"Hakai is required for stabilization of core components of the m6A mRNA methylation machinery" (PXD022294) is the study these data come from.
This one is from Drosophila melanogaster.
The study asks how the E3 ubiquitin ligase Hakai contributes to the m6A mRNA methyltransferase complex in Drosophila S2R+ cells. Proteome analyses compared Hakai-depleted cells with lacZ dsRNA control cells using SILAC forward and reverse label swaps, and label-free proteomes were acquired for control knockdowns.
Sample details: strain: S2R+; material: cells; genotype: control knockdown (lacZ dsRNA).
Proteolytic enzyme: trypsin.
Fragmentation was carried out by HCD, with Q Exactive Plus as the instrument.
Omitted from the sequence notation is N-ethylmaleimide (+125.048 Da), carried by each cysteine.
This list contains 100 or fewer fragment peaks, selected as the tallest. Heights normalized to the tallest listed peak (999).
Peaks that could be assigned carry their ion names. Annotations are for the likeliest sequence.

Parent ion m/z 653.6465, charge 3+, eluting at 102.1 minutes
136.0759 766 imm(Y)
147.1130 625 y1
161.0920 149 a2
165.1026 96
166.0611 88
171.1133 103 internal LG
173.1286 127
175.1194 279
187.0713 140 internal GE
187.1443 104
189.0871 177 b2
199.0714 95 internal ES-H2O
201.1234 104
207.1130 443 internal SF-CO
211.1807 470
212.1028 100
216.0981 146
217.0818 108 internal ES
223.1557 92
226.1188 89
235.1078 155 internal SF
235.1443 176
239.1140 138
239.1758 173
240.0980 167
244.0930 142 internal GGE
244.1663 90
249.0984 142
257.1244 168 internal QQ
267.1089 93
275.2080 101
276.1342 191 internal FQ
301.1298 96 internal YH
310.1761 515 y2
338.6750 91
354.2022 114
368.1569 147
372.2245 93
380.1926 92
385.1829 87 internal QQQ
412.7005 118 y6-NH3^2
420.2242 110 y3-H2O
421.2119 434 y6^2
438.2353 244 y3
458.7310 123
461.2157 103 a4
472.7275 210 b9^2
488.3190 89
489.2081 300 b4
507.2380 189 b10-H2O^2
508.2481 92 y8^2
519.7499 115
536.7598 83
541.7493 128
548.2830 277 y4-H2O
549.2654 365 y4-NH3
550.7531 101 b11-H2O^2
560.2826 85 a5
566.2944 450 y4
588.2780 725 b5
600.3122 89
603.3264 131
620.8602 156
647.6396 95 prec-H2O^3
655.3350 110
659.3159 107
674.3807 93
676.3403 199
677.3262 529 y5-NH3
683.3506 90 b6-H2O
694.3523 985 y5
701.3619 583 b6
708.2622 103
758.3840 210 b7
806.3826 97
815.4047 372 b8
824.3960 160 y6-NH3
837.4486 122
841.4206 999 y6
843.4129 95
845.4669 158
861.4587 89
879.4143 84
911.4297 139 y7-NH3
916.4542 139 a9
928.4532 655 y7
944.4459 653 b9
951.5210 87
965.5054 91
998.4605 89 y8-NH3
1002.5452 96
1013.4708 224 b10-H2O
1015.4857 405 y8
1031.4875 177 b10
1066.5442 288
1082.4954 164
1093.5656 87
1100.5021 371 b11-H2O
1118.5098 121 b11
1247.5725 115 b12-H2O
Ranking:
1. TSYHVLGGESSFQQQYK 99%
Mods: none; Error: +0.3 ppm; Explained intensity: 70%; Bonds covered: 14 of 16; From protein: Receptor-mediated endocytosis protein 6 homolog (CG1657, Q9VZ08)